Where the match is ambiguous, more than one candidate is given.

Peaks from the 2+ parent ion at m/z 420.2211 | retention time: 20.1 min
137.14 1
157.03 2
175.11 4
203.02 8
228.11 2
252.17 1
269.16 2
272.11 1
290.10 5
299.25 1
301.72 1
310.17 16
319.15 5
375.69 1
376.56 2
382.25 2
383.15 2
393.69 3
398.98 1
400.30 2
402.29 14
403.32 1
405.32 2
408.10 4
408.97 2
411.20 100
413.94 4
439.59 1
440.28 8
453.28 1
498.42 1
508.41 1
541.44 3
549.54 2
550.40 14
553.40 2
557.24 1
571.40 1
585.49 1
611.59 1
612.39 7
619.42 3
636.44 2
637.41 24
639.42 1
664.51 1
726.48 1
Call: SDSPALNK(+8)
Match confidence: 99%
Also possible: none close
Formula: C28[13C]6H58N8[15N]2O14; Explained intensity: 71%; Bond coverage: 2 of 7; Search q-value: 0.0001; Organism: Staphylococcus aureus
Assignments:
  550.40 y5
  637.41 y6
  319.15 y6 2+
  203.02 b2
  290.10 b3
  619.42 y6-H2O
  310.17 y6-H2O 2+
  440.28 b5-H2O
  553.40 b6-H2O
  175.11 a2
  411.20 parent-H2O 2+

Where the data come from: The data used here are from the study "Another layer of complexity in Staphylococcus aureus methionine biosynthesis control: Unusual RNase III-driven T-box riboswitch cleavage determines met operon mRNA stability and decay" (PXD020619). The sample analysed here came from Staphylococcus aureus subsp. aureus str. Newman. Proteolytic enzyme: trypsin. Fragmentation type: CID. Expect fragment mass errors of up to 0.5 m/z.